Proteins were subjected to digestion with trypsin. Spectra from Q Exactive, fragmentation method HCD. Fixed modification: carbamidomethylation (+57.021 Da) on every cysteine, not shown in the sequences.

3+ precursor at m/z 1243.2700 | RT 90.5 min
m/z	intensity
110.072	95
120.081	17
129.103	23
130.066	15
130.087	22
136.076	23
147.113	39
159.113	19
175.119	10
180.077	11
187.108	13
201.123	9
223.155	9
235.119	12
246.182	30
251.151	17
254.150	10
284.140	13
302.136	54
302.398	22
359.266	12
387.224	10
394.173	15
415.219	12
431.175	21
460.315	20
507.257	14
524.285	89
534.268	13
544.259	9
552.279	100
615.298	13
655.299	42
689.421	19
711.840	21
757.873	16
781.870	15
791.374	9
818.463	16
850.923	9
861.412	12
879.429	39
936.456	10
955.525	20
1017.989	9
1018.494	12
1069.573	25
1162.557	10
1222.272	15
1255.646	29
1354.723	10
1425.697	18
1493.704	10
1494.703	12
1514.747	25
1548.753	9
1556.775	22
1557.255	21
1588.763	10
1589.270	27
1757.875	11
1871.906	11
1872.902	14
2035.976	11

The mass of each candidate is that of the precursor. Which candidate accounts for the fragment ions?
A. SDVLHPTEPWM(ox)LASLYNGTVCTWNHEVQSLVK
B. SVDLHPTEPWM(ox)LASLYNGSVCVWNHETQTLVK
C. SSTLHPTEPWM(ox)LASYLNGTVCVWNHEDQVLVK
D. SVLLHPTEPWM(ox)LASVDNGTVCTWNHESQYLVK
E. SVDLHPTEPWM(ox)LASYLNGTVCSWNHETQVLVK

B.

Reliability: confident
Peak assignments: 147.11 -> y1 | 246.18 -> y2 | 359.27 -> y3 | 460.32 -> y4 | 689.42 -> y6 | 818.46 -> y7 | 955.53 -> y8 | 1069.57 -> y9 | 1255.65 -> y10 | 1354.72 -> y11 | 1514.75 -> y12 | 757.87 -> y12++ | 850.92 -> y14++ | 1757.88 -> y15 | 1871.91 -> y16 | 936.46 -> y16++ | 1017.99 -> y17++ | 1588.76 -> y27++ | 187.11 -> b2 | 302.14 -> b3 | 415.22 -> b4 | 552.28 -> b5 | 879.43 -> b8 | 1162.56 -> b10 | 655.30 -> b11++ | 711.84 -> b12++ | 1493.70 -> b13 | 129.10 -> y1-H2O | 130.09 -> y1-NH3 | 1556.78 -> y27-CH4SO++ | 534.27 -> b5-H2O | 861.41 -> b8-H2O | 781.87 -> b14-H2O++ | 159.11 -> a2 | 387.22 -> a4 | 524.29 -> a5 | 201.12 -> internal SL | 223.16 -> internal LH-CO | 235.12 -> internal HP | 251.15 -> internal LH | 284.14 -> internal PW | 431.18 -> internal PWM(ox) | 544.26 -> internal PWM(ox)L | 615.30 -> internal PWM(ox)LA | 110.07 -> imm(H) | 136.08 -> imm(Y) | 1018.49 -> y17++ iso1 | 1494.70 -> b13 iso1 | 1589.27 -> y27++ iso1 | 1872.90 -> y16 iso1